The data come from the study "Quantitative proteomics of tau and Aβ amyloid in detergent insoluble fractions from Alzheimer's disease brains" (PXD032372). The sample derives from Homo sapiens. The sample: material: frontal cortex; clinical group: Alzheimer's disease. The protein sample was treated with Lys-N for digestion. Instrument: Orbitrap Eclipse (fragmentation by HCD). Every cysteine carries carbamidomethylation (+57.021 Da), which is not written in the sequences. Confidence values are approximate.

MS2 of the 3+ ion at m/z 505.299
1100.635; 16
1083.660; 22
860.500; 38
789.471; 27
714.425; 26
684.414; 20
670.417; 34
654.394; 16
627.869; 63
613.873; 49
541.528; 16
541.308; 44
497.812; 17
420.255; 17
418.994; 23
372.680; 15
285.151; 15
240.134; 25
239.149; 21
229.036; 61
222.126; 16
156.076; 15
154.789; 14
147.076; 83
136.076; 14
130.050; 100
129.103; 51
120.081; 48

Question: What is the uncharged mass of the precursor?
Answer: 1512.875 Da, which is the difference m/z − 1.00728 multiplied by 3.

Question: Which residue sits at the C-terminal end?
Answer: Q (glutamine).

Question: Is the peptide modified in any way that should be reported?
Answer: No modification to report.

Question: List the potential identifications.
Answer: KQQGVLALRPYLQ, probability 99%

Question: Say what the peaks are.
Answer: 130.050 is y1-NH3, 147.076 is y1, 627.869 is b11^2, 120.081 is b2-H2O^2, 541.308 is b5, 860.500 is y7, 789.471 is y6, 240.134 is b2-NH3, 239.149 is b2-H2O, 684.414 is b12^2, 497.812 is b9^2, 654.394 is b6, 136.076 is Imm-Y

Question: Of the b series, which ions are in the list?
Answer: b5, b6, b9, b11 and b12.

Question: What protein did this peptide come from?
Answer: Methionine--tRNA ligase, cytoplasmic (MARS1, P56192), residues 191 to 203.

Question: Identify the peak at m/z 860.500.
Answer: The signal at m/z 860.500 corresponds to y7, namely the last 7 residues (ALRPYLQ), charge 1+.

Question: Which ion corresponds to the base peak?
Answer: At m/z 130.050 the ion is y1-NH3, which denotes the last residue (Q), charge 1+ after loss of ammonia.